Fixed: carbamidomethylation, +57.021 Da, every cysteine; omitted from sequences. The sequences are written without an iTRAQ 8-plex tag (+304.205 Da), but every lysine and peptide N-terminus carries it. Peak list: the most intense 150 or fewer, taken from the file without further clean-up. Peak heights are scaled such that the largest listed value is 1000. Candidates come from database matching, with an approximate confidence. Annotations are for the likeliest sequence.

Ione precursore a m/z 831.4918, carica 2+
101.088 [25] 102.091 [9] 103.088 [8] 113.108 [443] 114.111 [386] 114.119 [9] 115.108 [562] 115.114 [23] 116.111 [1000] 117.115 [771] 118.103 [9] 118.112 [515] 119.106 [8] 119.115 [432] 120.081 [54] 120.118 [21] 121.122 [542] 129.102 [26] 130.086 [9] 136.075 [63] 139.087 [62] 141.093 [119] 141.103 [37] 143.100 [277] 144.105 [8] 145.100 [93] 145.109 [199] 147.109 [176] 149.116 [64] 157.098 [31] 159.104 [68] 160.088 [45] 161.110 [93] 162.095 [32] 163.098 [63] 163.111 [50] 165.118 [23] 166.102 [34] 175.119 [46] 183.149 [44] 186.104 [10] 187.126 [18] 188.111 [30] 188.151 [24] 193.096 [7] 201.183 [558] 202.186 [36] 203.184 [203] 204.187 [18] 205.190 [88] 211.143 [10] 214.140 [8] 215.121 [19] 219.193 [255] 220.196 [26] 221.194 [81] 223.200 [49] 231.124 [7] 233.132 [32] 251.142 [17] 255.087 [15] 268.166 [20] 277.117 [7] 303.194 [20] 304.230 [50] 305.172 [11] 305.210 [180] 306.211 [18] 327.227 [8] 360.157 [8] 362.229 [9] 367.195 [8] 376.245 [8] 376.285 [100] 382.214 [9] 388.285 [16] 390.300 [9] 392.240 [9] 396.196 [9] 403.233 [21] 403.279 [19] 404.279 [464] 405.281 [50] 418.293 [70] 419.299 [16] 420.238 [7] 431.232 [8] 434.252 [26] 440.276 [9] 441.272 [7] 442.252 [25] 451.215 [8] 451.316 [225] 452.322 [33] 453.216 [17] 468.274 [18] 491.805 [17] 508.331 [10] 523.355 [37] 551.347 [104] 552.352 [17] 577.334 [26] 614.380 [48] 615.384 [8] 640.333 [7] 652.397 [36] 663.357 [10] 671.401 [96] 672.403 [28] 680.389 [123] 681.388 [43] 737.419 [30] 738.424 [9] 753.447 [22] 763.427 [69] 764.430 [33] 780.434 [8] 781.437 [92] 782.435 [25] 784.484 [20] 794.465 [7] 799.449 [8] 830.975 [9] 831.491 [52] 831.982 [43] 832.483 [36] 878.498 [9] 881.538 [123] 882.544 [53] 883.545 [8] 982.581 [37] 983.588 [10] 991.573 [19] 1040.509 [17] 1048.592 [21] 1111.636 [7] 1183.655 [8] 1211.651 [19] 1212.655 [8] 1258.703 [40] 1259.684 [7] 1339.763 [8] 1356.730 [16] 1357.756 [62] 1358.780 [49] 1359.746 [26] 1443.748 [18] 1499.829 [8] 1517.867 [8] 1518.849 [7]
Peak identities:
451.316 y1
614.380 y2
671.401 y3
784.484 y4
881.538 y5
441.272 y5 2+
982.581 y6
1111.636 y7
1258.703 y8
404.279 b1
551.347 b2
680.389 b3
781.437 b4
878.498 b5
991.573 b6
1048.592 b7
1211.651 b8
763.427 b4-H2O
376.285 a1
523.355 a2
652.397 a3
753.447 a4
1183.655 a8
831.491 precursor 2+
268.166 internal PIG
136.075 immonium Y
305.210 tag ion
113.108 tag reporter
114.111 tag reporter
114.119 tag reporter
115.108 tag reporter
115.114 tag reporter
116.111 tag reporter
117.115 tag reporter
118.103 tag reporter
118.112 tag reporter
119.106 tag reporter
119.115 tag reporter
120.118 tag reporter
121.122 tag reporter
306.211 tag ion iso1
405.281 b1 iso1
452.322 y1 iso1
552.352 b2 iso1
615.384 y2 iso1
672.403 y3 iso1
681.388 b3 iso1
764.430 b4-H2O iso1
782.435 b4 iso1
882.544 y5 iso1
883.545 y5 iso2
983.588 y6 iso1
1212.655 b8 iso1
Candidate sequences:
  VFETPIGYK	99%
Mods: only the fixed ones; Molecular formula: C65[13C]14H124N16[15N]2O20; Calculated mass: 1660.9650 Da; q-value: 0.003; Taxon: Microcystis aeruginosa; Precursor neutral mass: 1660.969 Da; Termini: one end was not made by the enzyme

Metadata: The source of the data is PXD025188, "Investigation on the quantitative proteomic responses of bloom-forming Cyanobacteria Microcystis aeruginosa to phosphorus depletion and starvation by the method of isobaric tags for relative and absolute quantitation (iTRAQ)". Sample origin: Microcystis aeruginosa. Experimental condition: strain: FACHB-905; material: cells; medium: BG-11 with varied phosphorus; time: 7 days; mixed conditions: phosphorus 5.4 mg/L (2 replicates), 0.054 mg/L (3 replicates), 0 mg/L (3 replicates); fraction: SCX fraction 6. Digestion protease: trypsin. The mass spectrometer used was Q Exactive HF, with HCD as the fragmentation method.